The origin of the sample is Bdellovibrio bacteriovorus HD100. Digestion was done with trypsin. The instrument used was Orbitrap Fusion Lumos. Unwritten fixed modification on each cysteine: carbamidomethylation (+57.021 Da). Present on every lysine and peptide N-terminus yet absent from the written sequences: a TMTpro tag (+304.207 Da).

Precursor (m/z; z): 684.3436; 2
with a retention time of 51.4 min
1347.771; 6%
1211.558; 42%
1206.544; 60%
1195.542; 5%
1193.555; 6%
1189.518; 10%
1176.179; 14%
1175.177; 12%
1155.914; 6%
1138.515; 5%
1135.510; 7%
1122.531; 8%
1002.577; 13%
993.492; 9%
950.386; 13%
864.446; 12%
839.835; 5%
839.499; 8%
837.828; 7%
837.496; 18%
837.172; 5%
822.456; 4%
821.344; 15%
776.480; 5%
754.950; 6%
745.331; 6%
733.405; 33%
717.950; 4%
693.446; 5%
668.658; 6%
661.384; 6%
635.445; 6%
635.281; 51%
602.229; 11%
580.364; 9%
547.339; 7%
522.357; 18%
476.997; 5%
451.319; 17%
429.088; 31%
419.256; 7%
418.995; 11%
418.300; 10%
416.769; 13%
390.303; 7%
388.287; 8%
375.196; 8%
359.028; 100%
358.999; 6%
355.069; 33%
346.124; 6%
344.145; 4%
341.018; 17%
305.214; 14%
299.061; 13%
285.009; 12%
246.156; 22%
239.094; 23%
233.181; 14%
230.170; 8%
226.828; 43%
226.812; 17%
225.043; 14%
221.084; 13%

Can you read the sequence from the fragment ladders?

The precursor m/z of 684.3436 at charge 2+ translates to a neutral mass of 1366.673 Da.

y-ion ladder, read starting at the C-terminus, from H2O plus a proton (19.018):
y2 246.156: +227.138 = a gap that fits A + R, or L/I + N, or Q + V (order open)
y3 375.196: +129.040 = E
y5 635.281: +260.085 = a gap that fits E + M (order open)
y(n) 821.344: +186.063 = a gap that fits W, or A + D, or E + G (order open)
y(n) 950.386: +129.042 = E
Gap from the last y ion to MH+: 417.29 = L/I with the terminal +304.21

The b series is read from the N-terminus and starts from a proton (1.007):
b1 418.300: +417.293 = L/I with the terminal +304.21
b2 547.339: +129.039 = E
b(n) 733.405: +186.066 = a gap that fits W, or A + D, or E + G (order open)
b(n) 864.446: +131.041 = M
b(n) 993.492: +129.046 = E
b(n) 1122.531: +129.039 = E
b(n) 1193.555: +71.024 = A
From: last b ion; to: whole peptide (MH+ - H2O); difference: 156.11 = R

What the steps support is LE<186.066>MEEAR; they leave the rest open. L is written for L/I.

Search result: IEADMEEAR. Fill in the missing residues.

186.066: AD, 186.064 by calculation
Total: 1366.672 Da calculated, 1366.673 Da from the precursor.

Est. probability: 99%
Annotated peaks: 635.28 -> y_5; 733.41 -> b_4; 246.16 -> y_2; 821.34 -> y_7; 305.21 -> cleaved tag; 950.39 -> y_8; 864.45 -> b_5; 418.30 -> b_1; 993.49 -> b_6; 1122.53 -> b_7; 375.20 -> y_3; 547.34 -> b_2; 390.30 -> a_1; 1193.56 -> b_8